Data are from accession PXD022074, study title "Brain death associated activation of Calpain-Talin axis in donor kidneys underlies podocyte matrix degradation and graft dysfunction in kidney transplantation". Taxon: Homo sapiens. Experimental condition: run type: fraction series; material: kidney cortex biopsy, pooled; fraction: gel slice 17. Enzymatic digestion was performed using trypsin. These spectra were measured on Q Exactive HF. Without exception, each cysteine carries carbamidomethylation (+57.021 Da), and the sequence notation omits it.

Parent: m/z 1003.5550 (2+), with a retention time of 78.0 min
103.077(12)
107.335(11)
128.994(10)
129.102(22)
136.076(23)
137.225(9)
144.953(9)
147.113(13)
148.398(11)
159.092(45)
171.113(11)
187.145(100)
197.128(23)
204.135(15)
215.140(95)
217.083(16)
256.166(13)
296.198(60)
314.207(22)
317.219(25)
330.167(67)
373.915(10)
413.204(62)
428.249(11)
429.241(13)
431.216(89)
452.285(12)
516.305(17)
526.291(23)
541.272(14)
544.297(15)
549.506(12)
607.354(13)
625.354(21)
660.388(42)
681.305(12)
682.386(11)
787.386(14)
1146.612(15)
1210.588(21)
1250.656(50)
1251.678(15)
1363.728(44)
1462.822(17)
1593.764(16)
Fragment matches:
147.113,y1
204.135,y2
317.219,y3
660.388,y6
1250.656,y12
682.386,y13++
1462.822,y14
215.140,b2
431.216,b4
544.297,b5
129.102,y1-H2O
428.249,y4-H2O
429.241,y4-NH3
197.128,b2-H2O
413.204,b4-H2O
526.291,b5-H2O
625.354,b6-H2O
187.145,a2
516.305,a5
171.113,int IG
217.083,int TD
296.198,int VTL-H2O
314.207,int VTL
330.167,int ITD
Assignment: TITDIVLN(deam)GTAFVTLEIGK
Conf.: probable, 90%
PTMs: deamidation on N8; Chemical formula: C91H152N20O30; Theoretical neutral mass: 2005.0983 Da; Bond coverage: 9 of 18; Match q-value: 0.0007; Protein's organism: Homo sapiens; Observed mass: 2005.095 Da; Residues the ladder does not order: T1-I2, T3-D4, N8-V13, T14-E16